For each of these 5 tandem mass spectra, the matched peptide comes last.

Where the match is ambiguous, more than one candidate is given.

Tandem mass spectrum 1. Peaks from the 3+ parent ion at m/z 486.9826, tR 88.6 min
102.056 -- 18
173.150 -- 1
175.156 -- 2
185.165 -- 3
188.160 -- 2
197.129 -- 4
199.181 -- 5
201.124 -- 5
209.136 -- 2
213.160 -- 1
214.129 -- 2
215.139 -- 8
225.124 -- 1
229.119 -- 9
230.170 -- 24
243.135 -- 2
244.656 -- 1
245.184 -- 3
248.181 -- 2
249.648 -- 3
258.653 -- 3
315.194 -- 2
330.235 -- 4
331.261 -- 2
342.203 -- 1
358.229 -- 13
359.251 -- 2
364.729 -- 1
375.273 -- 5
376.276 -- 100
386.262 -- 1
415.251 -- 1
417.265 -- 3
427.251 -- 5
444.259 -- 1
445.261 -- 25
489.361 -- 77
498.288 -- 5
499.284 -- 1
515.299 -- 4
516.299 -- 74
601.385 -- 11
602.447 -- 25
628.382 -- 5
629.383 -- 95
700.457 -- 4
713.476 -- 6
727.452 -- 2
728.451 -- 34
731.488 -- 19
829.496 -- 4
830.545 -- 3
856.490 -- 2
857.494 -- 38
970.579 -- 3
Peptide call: (tmt)-QSALVELLK(tmt)
Confidence in the match: 99%
Modifications: a TMT 6/10/11-plex tag on the N-terminus and a TMT 6/10/11-plex tag on K9
Intensity explained: 92%
Species: Felis catus
Measured neutral mass: 1457.926 Da
Peaks accounted for: Imm-E (102.056); int LV-CO (185.165); int VE-CO (201.124); int LV (213.160); int EL-CO (215.139); int EL-H2O (225.124); int VE (229.119); tag ion (230.170); int EL (243.135); y2²⁺ (245.184); a1 (330.235); int LVE (342.203); b1 (358.229); y1-NH3 (359.251); y1 (376.276); a2 (417.265); b2-H2O (427.251); b2 (445.261); y2 (489.361); b3-H2O (498.288); b3 (516.299); a4 (601.385); y3 (602.447); b4 (629.383); a5 (700.457); y4-H2O (713.476); b5 (728.451); y4 (731.488); a6 (829.496); b6 (857.494); b7 (970.579)

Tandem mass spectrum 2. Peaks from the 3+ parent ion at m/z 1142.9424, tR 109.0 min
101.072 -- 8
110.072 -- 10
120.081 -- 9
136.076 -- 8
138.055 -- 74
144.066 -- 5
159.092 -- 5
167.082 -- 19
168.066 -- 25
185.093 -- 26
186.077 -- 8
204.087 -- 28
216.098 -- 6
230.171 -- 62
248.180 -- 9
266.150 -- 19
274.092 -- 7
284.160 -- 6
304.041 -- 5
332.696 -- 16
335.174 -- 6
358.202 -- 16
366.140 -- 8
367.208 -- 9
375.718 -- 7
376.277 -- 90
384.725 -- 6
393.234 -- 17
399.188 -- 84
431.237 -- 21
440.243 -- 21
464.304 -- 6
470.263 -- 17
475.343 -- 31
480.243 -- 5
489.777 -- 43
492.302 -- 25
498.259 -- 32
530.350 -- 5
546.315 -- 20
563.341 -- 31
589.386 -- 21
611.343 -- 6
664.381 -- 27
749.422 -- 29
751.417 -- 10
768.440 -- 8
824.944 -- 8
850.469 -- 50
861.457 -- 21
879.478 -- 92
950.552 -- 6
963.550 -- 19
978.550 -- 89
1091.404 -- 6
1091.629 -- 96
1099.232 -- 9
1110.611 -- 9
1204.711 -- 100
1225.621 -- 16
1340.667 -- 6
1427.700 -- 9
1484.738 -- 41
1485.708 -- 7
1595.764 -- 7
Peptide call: (tmt)-YVATSQVLLPSVDVLQGSDDFLTC(cam)NVK(tmt)
Confidence in the match: 90%
Modifications: a TMT 6/10/11-plex tag on the N-terminus, carbamidomethylation on C24 and a TMT 6/10/11-plex tag on K27
Intensity explained: 72%
Species: Felis catus
Measured neutral mass: 3425.805 Da
Peaks accounted for: Imm-Q (101.072); Imm-F (120.081); Imm-Y (136.076); int PS-H2O (167.082); int PS (185.093); int SQ (216.098); tag ion (230.171); int PSV-H2O (266.150); int PSV (284.160); y1 (376.277); b1 (393.234); int PSVD (399.188); a2 (464.304); y2 (475.343); b2 (492.302); int PSVDV (498.259); b3 (563.341); y3 (589.386); int PSVDVL (611.343); b4 (664.381); y4 (749.422); b5 (751.417); y5 (850.469); b6-H2O (861.457); b6 (879.478); a7 (950.552); y6 (963.550); b7 (978.550); b8 (1091.629); y7 (1110.611); b9 (1204.711); y9 (1340.667); y10 (1427.700); y11 (1484.738); y12-NH3 (1595.764)

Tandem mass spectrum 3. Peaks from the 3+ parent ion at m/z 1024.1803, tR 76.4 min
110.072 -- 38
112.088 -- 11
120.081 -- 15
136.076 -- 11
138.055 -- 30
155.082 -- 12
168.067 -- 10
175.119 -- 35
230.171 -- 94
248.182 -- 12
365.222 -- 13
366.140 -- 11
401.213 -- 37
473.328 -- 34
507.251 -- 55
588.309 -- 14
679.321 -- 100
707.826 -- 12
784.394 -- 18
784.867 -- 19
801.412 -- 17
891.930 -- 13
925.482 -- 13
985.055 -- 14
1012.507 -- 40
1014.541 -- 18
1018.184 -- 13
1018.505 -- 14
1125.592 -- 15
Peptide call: (tmt)-NWRDPDQTDGPGLTYLSSHIANVER
Confidence in the match: 90%
Modifications: a TMT 6/10/11-plex tag on the N-terminus
Intensity explained: 79%
Species: Felis catus
Measured neutral mass: 3069.519 Da
Peaks accounted for: Imm-H (110.072); Imm-R-NH3 (112.088); Imm-Y (136.076); int GP (155.082); y1 (175.119); tag ion (230.171); b4²⁺ (401.213); b6²⁺ (507.251); y5 (588.309); b9²⁺ (679.321); b10²⁺ (707.826); b4-NH3 (784.394); b12²⁺ (784.867); b4 (801.412); b14²⁺ (891.930); y8 (925.482); y9 (1012.507); precursor-H2O³⁺ (1018.184); precursor-NH3³⁺ (1018.505); y10 (1125.592)

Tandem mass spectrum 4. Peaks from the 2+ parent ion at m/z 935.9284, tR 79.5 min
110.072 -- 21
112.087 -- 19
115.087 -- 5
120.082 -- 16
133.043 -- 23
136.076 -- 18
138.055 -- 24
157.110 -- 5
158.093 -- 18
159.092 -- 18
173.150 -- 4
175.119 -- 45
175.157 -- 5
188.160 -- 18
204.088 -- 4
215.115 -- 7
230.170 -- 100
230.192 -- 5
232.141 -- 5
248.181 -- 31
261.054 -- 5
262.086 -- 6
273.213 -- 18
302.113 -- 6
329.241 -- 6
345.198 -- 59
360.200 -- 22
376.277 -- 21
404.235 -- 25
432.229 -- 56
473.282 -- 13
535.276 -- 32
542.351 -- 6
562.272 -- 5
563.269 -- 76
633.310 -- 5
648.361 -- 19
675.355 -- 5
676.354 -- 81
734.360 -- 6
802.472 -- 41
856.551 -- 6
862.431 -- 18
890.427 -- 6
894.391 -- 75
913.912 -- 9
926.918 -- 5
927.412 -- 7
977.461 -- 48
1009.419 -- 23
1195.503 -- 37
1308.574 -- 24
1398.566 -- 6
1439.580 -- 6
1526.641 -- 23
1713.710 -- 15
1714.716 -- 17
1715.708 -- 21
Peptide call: (tmt)-DSMIWDC(cam)TC(cam)IGAGR
Confidence in the match: 99%
Modifications: a TMT 6/10/11-plex tag on the N-terminus, carbamidomethylation on C7 and carbamidomethylation on C9
Intensity explained: 73%
Species: Felis catus
Measured neutral mass: 1869.842 Da
Peaks accounted for: Imm-R-NH3 (112.087); Imm-C(cam) (133.043); y1-H2O (157.110); y1-NH3 (158.093); Imm-W (159.092); y1 (175.119); y2-NH3 (215.115); tag ion (230.170); y2 (232.141); int C(cam)T (262.086); int WD (302.113); b1 (345.198); y4 (360.200); a2 (404.235); b2 (432.229); y5 (473.282); a3 (535.276); b3 (563.269); y6 (633.310); a4 (648.361); b4 (676.354); y7 (734.360); b5 (862.431); y8 (894.391); precursor-H2O²⁺ (926.918); precursor-NH3²⁺ (927.412); b6 (977.461); y9 (1009.419); y10 (1195.503); y11 (1308.574); b9 (1398.566); y13 (1526.641)

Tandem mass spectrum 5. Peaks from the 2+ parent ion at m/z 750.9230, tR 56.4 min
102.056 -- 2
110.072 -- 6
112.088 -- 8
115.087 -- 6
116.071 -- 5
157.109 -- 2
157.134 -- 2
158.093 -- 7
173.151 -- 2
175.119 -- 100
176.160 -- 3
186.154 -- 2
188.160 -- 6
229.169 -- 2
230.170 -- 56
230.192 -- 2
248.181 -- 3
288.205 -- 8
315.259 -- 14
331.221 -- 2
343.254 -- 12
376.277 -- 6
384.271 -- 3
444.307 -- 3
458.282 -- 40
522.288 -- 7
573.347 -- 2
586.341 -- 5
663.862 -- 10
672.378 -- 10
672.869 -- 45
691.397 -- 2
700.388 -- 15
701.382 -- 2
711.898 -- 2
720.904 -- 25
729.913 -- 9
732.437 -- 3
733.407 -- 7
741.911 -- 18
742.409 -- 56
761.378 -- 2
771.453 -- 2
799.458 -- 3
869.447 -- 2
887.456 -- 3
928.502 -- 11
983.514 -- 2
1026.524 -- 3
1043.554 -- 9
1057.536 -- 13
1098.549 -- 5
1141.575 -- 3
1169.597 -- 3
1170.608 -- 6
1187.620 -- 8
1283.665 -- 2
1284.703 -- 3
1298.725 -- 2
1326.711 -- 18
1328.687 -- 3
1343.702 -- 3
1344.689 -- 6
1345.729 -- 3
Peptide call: (tmt)-IDQNVEELRR
Confidence in the match: 99%
Modifications: a TMT 6/10/11-plex tag on the N-terminus
Intensity explained: 67%
Species: Felis catus
Measured neutral mass: 1499.831 Da
Peaks accounted for: Imm-E (102.056); Imm-R-NH3 (112.088); y1-H2O (157.109); y1-NH3 (158.093); y1 (175.119); tag ion (230.170); a1 (315.259); y2 (331.221); b1 (343.254); y3 (444.307); b2 (458.282); y8²⁺ (522.288); y4 (573.347); b3 (586.341); b9²⁺ (663.862); b4 (700.388); precursor-H2O²⁺ (741.911); precursor-NH3²⁺ (742.409); a5 (771.453); b5 (799.458); b6 (928.502); y8-NH3 (1026.524); y8 (1043.554); b7 (1057.536); y9-NH3 (1141.575); b8 (1170.608); a9 (1298.725); b9 (1326.711)

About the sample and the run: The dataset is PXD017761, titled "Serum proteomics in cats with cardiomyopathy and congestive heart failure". The sample was sourced from Felis catus. Digestion was done with trypsin. Run on Q Exactive.